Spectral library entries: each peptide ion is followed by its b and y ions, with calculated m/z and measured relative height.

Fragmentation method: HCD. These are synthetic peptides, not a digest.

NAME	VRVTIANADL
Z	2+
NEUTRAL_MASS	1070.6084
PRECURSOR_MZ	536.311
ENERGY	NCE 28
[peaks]
940.521:100% = b9;754.457:86% = b7;640.414:77% = b6;825.494:72% = b8;569.377:64% = b5;247.129:62% = y2;132.102:46% = y1;413.251:23% = b8^2;377.732:21% = b7^2;456.293:15% = b4;
320.711:9% = b6^2;470.764:8% = b9^2;318.166:7% = y3;256.177:6% = b2;432.209:3% = y4;503.246:3% = y5
//

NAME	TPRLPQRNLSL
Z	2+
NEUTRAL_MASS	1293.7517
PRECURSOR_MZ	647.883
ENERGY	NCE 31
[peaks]
827.473:100% = y7;940.557:49% = y8;355.209:34% = b3;597.359:31% = y10^2;582.336:27% = b10^2;548.833:27% = y9^2;468.293:26% = b4;219.134:23% = y2;425.256:23% = b7^2
//

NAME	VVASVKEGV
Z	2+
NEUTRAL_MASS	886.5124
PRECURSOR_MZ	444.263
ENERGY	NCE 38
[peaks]
432.245:100% = y4;199.144:78% = b2;689.383:28% = y7;618.346:23% = y6;531.314:18% = y5;357.213:13% = b4;118.086:8% = y1;270.181:6% = b3;175.108:4% = y2;304.150:4% = y3;
788.451:4% = y8
//

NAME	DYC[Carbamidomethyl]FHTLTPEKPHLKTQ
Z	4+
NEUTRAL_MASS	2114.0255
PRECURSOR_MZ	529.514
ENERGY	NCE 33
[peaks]
147.076:100% = y1;612.986:32% = y15^3;539.306:30% = y9^2;362.211:15% = y6^2;723.415:14% = y6;589.830:13% = y10^2;279.098:8% = b2;510.619:8% = y13^3;248.124:7% = y2;359.873:6% = y9^3;
559.642:6% = y14^3;426.259:6% = y7^2;376.219:5% = y3;696.896:5% = y12^2;646.372:5% = y11^2;765.425:4% = y13^2;667.340:3% = y16^3;439.128:3% = b3;489.303:2% = y4;490.780:2% = y8^2;
313.685:2% = y5^2
//

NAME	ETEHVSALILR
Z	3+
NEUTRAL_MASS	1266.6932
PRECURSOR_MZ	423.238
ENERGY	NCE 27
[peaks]
401.287:100% = y3;288.203:61% = y2;514.371:34% = y4;175.119:17% = y1;585.408:15% = y5;672.440:12% = y6;201.147:7% = y3^2;257.689:5% = y4^2;454.787:5% = y8^2;569.833:4% = y10^2;
771.509:4% = y7;754.337:3% = b7;249.103:2% = b4^2;497.199:2% = b4;519.309:2% = y9^2;867.421:1% = b8;596.267:1% = b5;683.299:1% = b6;231.098:1% = b2
//

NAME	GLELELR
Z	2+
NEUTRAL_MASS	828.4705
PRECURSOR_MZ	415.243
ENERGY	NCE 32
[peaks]
659.372:100% = y5;530.330:57% = y4;288.203:52% = y2;171.113:35% = b2;417.246:29% = y3;175.119:28% = y1;300.155:5% = b3;265.668:1% = y4^2;655.366:1% = b6;386.732:1% = y6^2
//

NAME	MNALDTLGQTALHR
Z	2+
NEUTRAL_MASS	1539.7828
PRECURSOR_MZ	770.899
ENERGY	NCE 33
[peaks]
782.427:100% = y7;317.128:96% = b3;246.091:70% = b2;1111.585:70% = y10;996.559:43% = y9;895.511:37% = y8;175.119:25% = y1;1224.670:21% = y11;312.178:20% = y2;597.347:18% = y5;
725.405:14% = y6;425.262:13% = y3;1295.707:13% = y12;496.299:12% = y4;648.357:8% = y12^2;545.239:7% = b5;612.838:6% = y11^2;430.212:6% = b4;646.286:6% = b6;498.783:4% = y9^2;
705.378:4% = y13^2;556.296:4% = y10^2;759.371:3% = b7;1409.750:2% = y13;391.717:1% = y7^2;448.259:1% = y8^2;1366.678:1% = b13;816.392:1% = b8;1116.535:1% = b11;944.451:1% = b9;
1045.498:1% = b10
//

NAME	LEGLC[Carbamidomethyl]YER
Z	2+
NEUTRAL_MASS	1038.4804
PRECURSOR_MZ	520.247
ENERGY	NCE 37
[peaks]
797.361:100% = y6;627.255:41% = y4;926.404:32% = y7;175.119:31% = y1;243.134:26% = b2;467.225:19% = y3;300.155:18% = b3;304.162:8% = y2;740.340:8% = y5;314.131:3% = y4^2;
370.673:1% = y5^2;413.239:1% = b4
//

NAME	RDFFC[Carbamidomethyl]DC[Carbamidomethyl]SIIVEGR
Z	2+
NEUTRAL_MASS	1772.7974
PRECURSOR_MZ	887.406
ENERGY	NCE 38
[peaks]
232.140:100% = y2;933.482:66% = y8;841.330:65% = b6;175.119:49% = y1;272.135:32% = b2;1088.392:32% = b8;1201.476:29% = b9;1502.677:23% = y12;1048.509:18% = y9;1208.540:16% = y10;
1314.561:16% = b10;460.251:16% = y4;566.272:16% = b4;573.336:15% = y5;1355.608:14% = y11;361.183:13% = y3;1617.704:12% = y13;1542.672:12% = b12;773.452:10% = y7;1001.360:8% = b7;
419.204:7% = b3;726.303:7% = b5;686.420:7% = y6;1413.629:5% = b11;544.700:5% = b8^2;1599.693:4% = b13
//

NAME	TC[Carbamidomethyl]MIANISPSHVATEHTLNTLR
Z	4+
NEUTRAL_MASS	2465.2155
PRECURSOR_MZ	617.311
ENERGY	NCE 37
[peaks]
262.086:100% = b2;1155.612:89% = y10;788.416:56% = y14^2;831.932:48% = y15^2;717.425:44% = y6;1084.575:37% = y9;854.484:33% = y7;393.126:33% = b3;696.373:31% = y12^2;1254.680:31% = y11;
616.378:30% = y5;175.119:26% = y1;503.294:20% = y4;981.014:17% = y18^2;983.527:17% = y8;739.889:17% = y13^2;627.844:15% = y11^2;288.203:11% = y2;578.309:11% = y10^2;888.474:9% = y16^2;
1575.824:5% = y14;945.495:5% = y17^2;1478.771:5% = y13;389.251:5% = y3;506.210:4% = b4;427.746:4% = y7^2;1391.739:4% = y12;554.957:3% = y15^3;493.595:3% = y13^3
//

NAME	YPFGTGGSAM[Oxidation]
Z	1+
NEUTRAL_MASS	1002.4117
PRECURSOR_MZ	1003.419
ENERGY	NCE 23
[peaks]
838.373:100% = b9;596.234:63% = y7;767.336:54% = b8;840.356:53% = y9;743.303:48% = y8;566.261:42% = b5;539.213:20% = y6;680.304:20% = b7;623.282:20% = b6;438.165:14% = y5;
261.123:10% = b2;465.213:9% = b4;166.053:7% = y1
//